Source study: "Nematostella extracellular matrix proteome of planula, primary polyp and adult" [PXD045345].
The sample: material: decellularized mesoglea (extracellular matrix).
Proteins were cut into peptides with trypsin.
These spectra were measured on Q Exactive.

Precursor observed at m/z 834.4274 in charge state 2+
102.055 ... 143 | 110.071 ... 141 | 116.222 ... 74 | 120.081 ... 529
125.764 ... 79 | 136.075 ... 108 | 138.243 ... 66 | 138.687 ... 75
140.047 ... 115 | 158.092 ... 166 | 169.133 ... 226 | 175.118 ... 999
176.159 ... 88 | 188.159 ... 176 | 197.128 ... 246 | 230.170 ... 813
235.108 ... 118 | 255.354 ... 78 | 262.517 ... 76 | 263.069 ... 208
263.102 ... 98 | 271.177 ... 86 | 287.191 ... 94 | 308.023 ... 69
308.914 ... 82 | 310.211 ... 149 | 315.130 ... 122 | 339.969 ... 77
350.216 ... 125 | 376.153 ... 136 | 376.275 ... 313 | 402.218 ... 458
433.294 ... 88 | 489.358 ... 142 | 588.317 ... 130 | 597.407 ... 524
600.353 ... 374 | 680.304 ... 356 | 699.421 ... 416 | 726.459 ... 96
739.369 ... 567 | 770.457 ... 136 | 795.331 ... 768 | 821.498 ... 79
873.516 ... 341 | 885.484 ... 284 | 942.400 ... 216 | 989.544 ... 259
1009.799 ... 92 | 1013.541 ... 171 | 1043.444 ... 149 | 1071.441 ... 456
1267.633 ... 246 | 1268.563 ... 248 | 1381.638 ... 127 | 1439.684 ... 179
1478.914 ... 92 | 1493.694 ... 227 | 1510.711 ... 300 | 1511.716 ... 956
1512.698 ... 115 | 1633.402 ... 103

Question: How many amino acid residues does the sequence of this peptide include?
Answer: 12 residues in total.

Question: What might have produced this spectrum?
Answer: [TMT6plex]-GDYDDFEPVLLR
Confidence: 0.99

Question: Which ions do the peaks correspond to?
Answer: 175.118 -> y1, 597.407 -> y5, 873.516 -> y7, 287.191 -> b1, 402.218 -> b2, 680.304 -> b4, 795.331 -> b5, 942.400 -> b6, 1071.441 -> b7, 158.092 -> y1-NH3, 271.177 -> y2-NH3, 1043.444 -> a7, 310.211 -> int(PVL), 102.055 -> immonium E, 120.081 -> immonium F, 136.075 -> immonium Y, 230.170 -> intact tag